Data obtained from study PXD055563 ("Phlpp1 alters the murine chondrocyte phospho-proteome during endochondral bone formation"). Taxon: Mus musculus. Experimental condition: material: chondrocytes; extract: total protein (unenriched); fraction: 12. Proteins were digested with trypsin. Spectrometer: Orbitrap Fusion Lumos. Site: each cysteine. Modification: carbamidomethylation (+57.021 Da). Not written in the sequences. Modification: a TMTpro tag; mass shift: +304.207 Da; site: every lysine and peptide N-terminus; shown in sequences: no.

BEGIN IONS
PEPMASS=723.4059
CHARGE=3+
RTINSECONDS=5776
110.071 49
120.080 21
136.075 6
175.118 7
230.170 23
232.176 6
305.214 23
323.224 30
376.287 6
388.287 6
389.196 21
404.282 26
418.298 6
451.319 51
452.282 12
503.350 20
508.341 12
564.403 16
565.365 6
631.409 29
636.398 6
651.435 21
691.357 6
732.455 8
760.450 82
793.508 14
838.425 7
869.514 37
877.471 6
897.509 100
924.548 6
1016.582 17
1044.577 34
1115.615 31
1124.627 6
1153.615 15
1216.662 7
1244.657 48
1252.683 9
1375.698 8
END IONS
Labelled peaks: y1 +K 451.32, y2 +L 564.40, y3 +S 651.44, y5 +AA 793.51, y6 +M 924.55, y8 +AE 1124.63, b1 +V 404.28, b2 +V 503.35, b3 +Q 631.41, b4 +E 760.45, b5 +H 897.51, b6 +F 1044.58, b7 +A 1115.62, b8 +E 1244.66, b9 +M 1375.70, a1 376.29, a4 732.46, a5 869.51, a6 1016.58, a8 1216.66, immonium H 110.07, immonium F 120.08, intact tag 305.21
Peptide matches:
* VVQEHFAEMAASLK: 99%
Formula: C85[13C]14H160N20[15N]4O27S; Calculated monoisotopic mass: 2167.1957 Da; Error: +0.1 ppm; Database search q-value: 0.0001; Precursor neutral mass: 2167.196 Da; Residues the ladder does not order: none